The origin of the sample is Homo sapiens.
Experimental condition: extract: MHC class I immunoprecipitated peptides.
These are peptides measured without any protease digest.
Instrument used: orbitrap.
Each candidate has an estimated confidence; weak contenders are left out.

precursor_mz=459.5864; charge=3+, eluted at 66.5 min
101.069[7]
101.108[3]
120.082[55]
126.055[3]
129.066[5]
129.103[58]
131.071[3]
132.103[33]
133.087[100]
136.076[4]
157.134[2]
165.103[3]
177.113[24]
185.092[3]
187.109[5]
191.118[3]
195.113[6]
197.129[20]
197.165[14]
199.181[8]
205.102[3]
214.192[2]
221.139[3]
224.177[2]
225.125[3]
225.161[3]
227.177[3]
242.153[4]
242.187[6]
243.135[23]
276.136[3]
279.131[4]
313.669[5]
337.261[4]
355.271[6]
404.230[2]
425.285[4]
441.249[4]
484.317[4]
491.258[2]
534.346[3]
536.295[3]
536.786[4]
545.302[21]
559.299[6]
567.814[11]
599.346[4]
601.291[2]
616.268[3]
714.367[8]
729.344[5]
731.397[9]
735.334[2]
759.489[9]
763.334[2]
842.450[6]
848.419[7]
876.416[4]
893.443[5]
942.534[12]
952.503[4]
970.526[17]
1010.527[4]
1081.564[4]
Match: KILEDDKGAFQL (very strong)
Theoretical neutral mass: 1375.7347 Da; Precursor error: +1.9 ppm; Bonds covered: 9 of 11; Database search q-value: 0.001; Protein match: F-box only protein 5 (FBXO5, Q9UKT4); Taxon: Homo sapiens; Precursor neutral mass: 1375.737 Da
Identified fragments: 101.11 a1, 120.08 F immonium, 132.10 y1, 214.19 a2, 224.18 b2-H2O, 225.16 b2-NH3, 242.15 y2-H2O, 242.19 b2, 243.14 y2-NH3, 276.14 internal-GAF, 337.26 b3-H2O, 355.27 b3, 404.23 internal-KGAF, 441.25 b8-H2O++, 484.32 b4, 559.30 b10++, 599.35 b5, 714.37 b6, 842.45 b7, 876.42 y8-NH3, 893.44 y8, 942.53 a9, 952.50 b9-H2O, 970.53 b9